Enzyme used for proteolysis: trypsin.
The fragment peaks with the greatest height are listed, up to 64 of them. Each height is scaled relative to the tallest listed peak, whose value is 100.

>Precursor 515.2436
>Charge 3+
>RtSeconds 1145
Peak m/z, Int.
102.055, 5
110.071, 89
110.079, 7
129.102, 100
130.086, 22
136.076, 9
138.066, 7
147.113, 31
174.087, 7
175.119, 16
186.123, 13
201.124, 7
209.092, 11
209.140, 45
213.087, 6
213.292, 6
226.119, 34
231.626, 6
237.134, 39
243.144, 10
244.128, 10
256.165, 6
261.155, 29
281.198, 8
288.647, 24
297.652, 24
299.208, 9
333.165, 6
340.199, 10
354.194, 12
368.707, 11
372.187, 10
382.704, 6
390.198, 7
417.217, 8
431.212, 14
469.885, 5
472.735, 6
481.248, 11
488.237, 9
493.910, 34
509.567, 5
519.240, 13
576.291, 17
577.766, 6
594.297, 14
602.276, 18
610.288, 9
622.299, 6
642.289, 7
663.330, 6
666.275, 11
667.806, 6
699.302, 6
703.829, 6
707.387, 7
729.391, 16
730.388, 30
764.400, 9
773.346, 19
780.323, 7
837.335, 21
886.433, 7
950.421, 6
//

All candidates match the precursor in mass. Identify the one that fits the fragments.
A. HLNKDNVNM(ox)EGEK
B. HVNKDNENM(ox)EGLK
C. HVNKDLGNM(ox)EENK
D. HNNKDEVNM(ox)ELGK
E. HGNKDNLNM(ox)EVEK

The answer is HVNKDLGNM(ox)EENK, option C. The b and y ion matches total 3 for A, 7 for B, 19 for C, 3 for D and 4 for E.

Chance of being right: 99%
Marked peaks: 102.055 = imm(E); 110.071 = imm(H); 129.102 = y1-H2O; 130.086 = y1-NH3; 147.113 = y1; 209.140 = a2; 231.626 = b4-NH3^2; 237.134 = b2; 243.144 = y2-H2O; 244.128 = y2-NH3; 261.155 = y2; 288.647 = b5-H2O^2; 297.652 = b5^2; 333.165 = b3-H2O; 354.194 = b6^2; 372.187 = y3-H2O; 382.704 = b7^2; 390.198 = y3; 431.212 = b8-NH3^2; 493.910 = precursor-CH4SO^3; 509.567 = precursor-NH3^3; 519.240 = y4; 576.291 = b5-H2O; 577.766 = b10^2; 594.297 = b5; 602.276 = y5-CH4SO; 642.289 = b11^2; 666.275 = y5; 699.302 = b12^2; 703.829 = y12^2; 707.387 = b6; 764.400 = b7; 780.323 = y6; 837.335 = y7; 950.421 = y8